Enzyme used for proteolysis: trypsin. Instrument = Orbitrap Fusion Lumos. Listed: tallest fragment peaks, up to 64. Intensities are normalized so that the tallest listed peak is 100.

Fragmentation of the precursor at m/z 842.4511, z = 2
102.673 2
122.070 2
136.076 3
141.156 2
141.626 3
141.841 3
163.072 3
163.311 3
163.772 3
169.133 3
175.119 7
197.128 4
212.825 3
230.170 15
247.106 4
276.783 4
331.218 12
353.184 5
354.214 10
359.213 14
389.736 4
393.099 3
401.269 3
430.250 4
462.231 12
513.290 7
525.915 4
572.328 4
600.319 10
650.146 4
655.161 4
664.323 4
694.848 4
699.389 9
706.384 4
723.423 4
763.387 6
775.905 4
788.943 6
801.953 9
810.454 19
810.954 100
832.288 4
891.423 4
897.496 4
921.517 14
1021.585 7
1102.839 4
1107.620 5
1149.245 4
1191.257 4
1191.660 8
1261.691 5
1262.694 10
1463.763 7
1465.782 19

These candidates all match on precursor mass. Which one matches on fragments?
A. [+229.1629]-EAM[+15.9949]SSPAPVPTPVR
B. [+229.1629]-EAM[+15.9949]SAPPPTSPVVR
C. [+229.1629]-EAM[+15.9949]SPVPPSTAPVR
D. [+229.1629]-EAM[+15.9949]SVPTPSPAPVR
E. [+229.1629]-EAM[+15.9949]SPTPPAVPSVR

[+229.1629]-EAM[+15.9949]SVPTPSPAPVR, labeled D. b and y ions matched: 5 for A, 5 for B, 5 for C, 8 for D and 5 for E.

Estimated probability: 99%
What each peak is:
y1	175.119
intact tag	230.170
a1	331.218
y3-NH3	354.214
b1	359.213
b2	430.250
b3-CH4SO	513.290
b4-CH4SO	600.319
b4	664.323
b5-CH4SO	699.389
y7-NH3	706.384
y7	723.423
b5	763.387
precursor-CH4SO(2+)	810.454
b7-CH4SO	897.496
y9	921.517
y11	1107.620
y13-CH4SO	1261.691